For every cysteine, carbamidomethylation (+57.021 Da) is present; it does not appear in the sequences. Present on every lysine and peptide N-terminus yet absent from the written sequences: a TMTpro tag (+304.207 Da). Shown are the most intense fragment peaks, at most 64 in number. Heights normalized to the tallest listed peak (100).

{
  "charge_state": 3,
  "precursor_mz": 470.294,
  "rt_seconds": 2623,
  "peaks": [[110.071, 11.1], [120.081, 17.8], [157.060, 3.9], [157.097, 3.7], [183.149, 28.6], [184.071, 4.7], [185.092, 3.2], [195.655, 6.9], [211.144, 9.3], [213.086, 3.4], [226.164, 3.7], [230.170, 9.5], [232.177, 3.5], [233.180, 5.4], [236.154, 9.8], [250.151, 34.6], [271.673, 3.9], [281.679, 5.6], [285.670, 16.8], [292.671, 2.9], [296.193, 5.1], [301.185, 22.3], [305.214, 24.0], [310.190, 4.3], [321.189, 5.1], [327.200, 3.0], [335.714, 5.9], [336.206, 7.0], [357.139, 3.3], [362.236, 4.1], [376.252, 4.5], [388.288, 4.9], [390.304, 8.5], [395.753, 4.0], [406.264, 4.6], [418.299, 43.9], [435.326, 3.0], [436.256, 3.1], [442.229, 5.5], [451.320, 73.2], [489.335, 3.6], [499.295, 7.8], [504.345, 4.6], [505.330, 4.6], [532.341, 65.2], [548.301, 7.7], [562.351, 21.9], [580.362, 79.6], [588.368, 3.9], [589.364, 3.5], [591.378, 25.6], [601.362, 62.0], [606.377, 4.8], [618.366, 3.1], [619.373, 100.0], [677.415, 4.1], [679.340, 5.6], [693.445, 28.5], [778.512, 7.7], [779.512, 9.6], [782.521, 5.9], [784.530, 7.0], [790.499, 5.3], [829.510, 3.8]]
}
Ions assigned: 157.10 [internal SP-CO], 183.15 [internal PL-CO], 185.09 [internal SP], 211.14 [internal PL], 226.16 [y1++], 281.68 [y2-H2O++], 305.21 [whole tag], 390.30 [a1+], 395.75 [y4++], 418.30 [b1+], 451.32 [y1+], 504.35 [a2+], 532.34 [b2+], 562.35 [y2-H2O+], 580.36 [y2+], 591.38 [a3+], 601.36 [b3-H2O+], 619.37 [b3+], 693.45 [y3+], 790.50 [y4+], 829.51 [b5+]
Candidate sequences:
- LNSPLEK - 99%
Formula: C51[13C]14H111N11[15N]4O18; Matched intensity: 67%; Cleavages seen: 6 of 6; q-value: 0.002; Source protein: Fanconi anemia group J protein (BRIP1, Q9BX63); Position in protein: 195-201; Species: Homo sapiens; Precursor neutral mass: 1407.860 Da

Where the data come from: The sample was sourced from Homo sapiens. The sample was digested using trypsin. Ions fragmented via HCD.